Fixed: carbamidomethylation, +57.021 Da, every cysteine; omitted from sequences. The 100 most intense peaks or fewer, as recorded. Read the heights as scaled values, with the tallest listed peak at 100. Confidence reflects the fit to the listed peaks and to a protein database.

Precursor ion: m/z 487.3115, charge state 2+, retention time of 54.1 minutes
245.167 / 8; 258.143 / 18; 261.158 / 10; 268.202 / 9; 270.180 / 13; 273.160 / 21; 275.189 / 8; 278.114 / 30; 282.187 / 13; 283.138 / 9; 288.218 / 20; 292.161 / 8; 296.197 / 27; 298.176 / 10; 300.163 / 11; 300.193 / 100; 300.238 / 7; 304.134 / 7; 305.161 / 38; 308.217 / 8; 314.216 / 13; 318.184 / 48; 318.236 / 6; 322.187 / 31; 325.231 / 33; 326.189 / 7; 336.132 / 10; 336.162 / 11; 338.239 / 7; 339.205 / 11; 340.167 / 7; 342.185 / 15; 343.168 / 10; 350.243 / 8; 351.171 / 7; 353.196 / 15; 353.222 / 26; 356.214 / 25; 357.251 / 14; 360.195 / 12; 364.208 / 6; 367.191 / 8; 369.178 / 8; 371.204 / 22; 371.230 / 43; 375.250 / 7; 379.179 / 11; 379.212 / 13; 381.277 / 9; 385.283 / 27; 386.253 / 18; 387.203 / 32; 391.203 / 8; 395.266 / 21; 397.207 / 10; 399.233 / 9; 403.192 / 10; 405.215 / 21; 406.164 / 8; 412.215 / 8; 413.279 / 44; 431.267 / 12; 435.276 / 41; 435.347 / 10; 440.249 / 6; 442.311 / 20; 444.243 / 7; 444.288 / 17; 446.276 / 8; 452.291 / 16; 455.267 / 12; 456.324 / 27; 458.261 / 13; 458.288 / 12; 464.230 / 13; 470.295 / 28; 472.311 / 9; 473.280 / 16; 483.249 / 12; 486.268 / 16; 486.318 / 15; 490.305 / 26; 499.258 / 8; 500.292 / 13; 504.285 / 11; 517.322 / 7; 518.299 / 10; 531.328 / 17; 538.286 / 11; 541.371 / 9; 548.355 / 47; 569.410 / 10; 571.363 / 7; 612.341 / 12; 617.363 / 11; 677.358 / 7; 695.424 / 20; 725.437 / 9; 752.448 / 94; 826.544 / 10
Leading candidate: FGLSLVLKP - 90%
Formula: C48H80N10O11
Matched intensity: 13%
Backbone bonds with an ion: 5 of 8
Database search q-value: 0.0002
Order not fixed by the main ion series: G2-L3, L7-P9
Explained peaks:
318.184,b3
387.203,b4-H2O
456.324,y4
490.305,a5
405.215,b4
357.251,y3
500.292,b5-H2O
617.363,b6
569.410,y5
826.544,y8
518.299,b5

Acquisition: Species of origin: Hordeum vulgare. Conditions of this sample: strain: Morex. Digested with trypsin. Mass spectrometer used: maXis.